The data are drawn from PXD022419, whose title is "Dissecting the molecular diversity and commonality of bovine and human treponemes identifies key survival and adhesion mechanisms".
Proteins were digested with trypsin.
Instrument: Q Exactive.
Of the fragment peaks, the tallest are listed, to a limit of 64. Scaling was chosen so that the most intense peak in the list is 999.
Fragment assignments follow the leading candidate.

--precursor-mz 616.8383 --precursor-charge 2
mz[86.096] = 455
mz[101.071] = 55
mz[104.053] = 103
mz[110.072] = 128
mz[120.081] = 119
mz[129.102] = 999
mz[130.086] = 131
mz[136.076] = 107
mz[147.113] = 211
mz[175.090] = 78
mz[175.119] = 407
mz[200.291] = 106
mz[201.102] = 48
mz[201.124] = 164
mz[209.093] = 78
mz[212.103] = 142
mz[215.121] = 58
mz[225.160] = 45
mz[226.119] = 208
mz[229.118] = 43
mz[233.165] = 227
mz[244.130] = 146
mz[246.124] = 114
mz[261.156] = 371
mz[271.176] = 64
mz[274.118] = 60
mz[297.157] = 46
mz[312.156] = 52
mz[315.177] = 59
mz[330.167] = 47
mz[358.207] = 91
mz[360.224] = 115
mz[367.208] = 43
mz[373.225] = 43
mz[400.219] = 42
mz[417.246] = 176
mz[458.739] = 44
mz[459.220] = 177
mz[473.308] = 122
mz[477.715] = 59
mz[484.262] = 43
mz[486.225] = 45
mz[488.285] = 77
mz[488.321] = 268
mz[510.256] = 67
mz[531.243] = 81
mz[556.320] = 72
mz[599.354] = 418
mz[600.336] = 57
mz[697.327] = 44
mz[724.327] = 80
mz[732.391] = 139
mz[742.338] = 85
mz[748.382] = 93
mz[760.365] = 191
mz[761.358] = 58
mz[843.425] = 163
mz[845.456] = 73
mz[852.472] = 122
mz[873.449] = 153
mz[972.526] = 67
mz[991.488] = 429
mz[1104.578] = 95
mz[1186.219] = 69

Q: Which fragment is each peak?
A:
- 147.113: y1 +K
- 261.156: y2 +N
- 360.224: y3 +V
- 473.308: y4 +L
- 732.391: y7 +GSD
- 991.488: y9 +MQ
- 1104.578: y10 +L
- 373.225: b3 +KLM
- 760.365: b7
- 873.449: b8 +L
- 972.526: b9 +V
- 129.102: y1-H2O
- 130.086: y1-NH3
- 244.130: y2-NH3
- 843.425: y8-NH3
- 225.160: b2-NH3
- 484.262: b4-NH3
- 845.456: a8
- 86.096: immonium L/I
- 101.071: immonium Q
- 104.053: immonium M

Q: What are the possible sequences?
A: KLMQGSDLVNK (high, 99%)

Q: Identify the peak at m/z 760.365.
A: The annotation at m/z 760.365 is b7, which stands for the first 7 residues (KLMQGSD), charge 1+.